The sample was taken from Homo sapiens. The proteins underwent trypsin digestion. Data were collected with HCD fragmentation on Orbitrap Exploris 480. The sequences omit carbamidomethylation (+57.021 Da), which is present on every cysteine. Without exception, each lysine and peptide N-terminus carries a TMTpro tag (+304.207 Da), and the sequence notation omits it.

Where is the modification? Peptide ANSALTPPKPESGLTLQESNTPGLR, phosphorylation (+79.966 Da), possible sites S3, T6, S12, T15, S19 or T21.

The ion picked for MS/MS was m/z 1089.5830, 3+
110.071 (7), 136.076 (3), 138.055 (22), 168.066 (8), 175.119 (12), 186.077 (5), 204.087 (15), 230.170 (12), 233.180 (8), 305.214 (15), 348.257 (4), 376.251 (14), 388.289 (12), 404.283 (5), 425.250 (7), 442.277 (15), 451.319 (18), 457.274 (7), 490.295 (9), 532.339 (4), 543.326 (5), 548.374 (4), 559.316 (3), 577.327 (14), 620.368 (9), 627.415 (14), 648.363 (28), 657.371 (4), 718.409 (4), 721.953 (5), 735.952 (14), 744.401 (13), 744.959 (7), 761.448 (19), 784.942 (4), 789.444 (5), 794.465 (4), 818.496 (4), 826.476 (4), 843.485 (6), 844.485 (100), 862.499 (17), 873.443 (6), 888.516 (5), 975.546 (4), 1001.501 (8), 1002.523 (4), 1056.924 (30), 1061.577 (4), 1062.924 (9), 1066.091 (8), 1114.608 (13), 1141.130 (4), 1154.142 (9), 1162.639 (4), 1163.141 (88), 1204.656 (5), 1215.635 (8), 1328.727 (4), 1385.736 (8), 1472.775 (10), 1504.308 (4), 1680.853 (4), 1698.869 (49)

The residue carrying it is T6: ANSALT[Phospho]PPKPESGLTLQESNTPGLR. The modification must be on T6, not on S3, to fit b3 at 577.327, b4 at 648.363 and b5 at 761.448. Modification at T6 explains y18++ at 1114.608, y19++ at 1163.141 and y16 at 1698.869; modification at S12 does not. The fragment evidence, y18++ at 1114.608, y19++ at 1163.141 and y16 at 1698.869, agrees with T6 but not with T15.

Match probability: 0.99
Ions assigned:
844.49 b6-H3PO4
1163.14 y19++
1698.87 y16
1056.92 prec-H3PO4+++
648.36 b4
761.45 b5
442.28 y4
305.21 intact tag
376.25 b1
627.42 internal-PPK
577.33 b3
735.95 b9-H3PO4++
1114.61 y18++
744.40 y7
175.12 y1
1472.78 y14
620.37 a4
490.30 b2
1154.14 y19-H2O++
1385.74 y13
1001.50 y9
1215.64 y11
1066.09 y17++
425.25 y4-NH3
843.49 internal-PKPES
873.44 y8
543.33 y5
1204.66 y20-H3PO4++
348.26 a1
1680.85 y16-H2O
784.94 b9++
657.37 y6
1328.73 y12
559.32 b3-H2O